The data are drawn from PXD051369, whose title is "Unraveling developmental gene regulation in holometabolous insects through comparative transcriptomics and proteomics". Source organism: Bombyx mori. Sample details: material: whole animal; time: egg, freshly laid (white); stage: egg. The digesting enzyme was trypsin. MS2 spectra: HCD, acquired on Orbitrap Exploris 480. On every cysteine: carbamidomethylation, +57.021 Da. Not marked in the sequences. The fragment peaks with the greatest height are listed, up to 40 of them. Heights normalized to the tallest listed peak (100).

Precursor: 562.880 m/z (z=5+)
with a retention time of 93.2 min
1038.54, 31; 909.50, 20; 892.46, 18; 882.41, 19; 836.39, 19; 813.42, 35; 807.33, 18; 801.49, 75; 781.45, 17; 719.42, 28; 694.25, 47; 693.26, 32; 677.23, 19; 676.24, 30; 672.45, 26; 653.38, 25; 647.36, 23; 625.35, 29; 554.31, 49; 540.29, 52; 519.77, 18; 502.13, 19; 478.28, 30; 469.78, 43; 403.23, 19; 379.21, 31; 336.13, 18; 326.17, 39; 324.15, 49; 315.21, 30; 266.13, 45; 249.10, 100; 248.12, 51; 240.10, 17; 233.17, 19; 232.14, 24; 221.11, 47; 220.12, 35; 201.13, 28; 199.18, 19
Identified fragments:
mz,ion
403.23,y3 +QQK
540.29,y4 +H
653.38,y5 +I
781.45,y6 +Q
909.50,y7 +Q
1038.54,y8 +E
519.77,y8(2+)
813.42,y13(2+)
249.10,b2 +(-17.03)-QH
336.13,b3 +S
694.25,b6 +QDD
807.33,b7 +I
892.46,y7-NH3
676.24,b6-H2O
677.23,b6-NH3
221.11,a2
326.17,int. PLD
379.21,int. IQH
ID: (-17.03)-QHSQDDIIQHPLDYVEQQIHQQK
Confidence in the match: 0.99
Alternative assignments: none in contention
Monoisotopic mass: 2809.3420 Da
Bonds covered: 11 of 22
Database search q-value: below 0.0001
Neutral mass: 2809.364 Da